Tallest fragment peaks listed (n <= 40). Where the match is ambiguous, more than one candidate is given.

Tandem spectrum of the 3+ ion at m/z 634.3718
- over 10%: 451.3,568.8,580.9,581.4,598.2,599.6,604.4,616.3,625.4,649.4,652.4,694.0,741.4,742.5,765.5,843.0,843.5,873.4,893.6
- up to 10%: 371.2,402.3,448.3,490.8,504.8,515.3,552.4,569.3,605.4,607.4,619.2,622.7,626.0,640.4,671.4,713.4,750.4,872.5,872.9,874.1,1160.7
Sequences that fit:
- [+304.2071]-LADHPGIQLHLIGGR (firm)
Modifications: a TMTpro tag on the N-terminus
Molecular formula: C79[13C]7H142N24[15N]2O22
Mass error: -1.7 ppm
Share of listed intensity explained: 61%
Bonds covered: 8 of 14
Protein match: Lactose phosphotransferase system repressor (KY5_3406c, A0A291QAE9)
Protein's organism: Streptomyces formicae
Observed mass: 1900.094 Da
Peak annotations:
* 371.2 = b4(2+)
* 402.3 = y4
* 448.3 = b6(2+)
* 504.8 = b7(2+)
* 515.3 = y5
* 568.8 = b8(2+)
* 580.9 = y11(2+)
* 604.4 = b3
* 605.4 = b3 M+1
* 616.3 = b9-H2O(2+)
* 625.4 = b9(2+)
* 640.4 = y12-H2O(2+)
* 649.4 = y12(2+)
* 652.4 = y6
* 694.0 = b10(2+)
* 713.4 = a4
* 741.4 = b4
* 750.4 = b11(2+)
* 765.5 = y7
* 893.6 = y8
* 1160.7 = y11

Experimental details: Species of origin: Streptomyces formicae. Digestion: trypsin. The instrument was Orbitrap Eclipse, and the fragmentation method was CID. Fragment masses are of low resolution, good to about 0.5 m/z.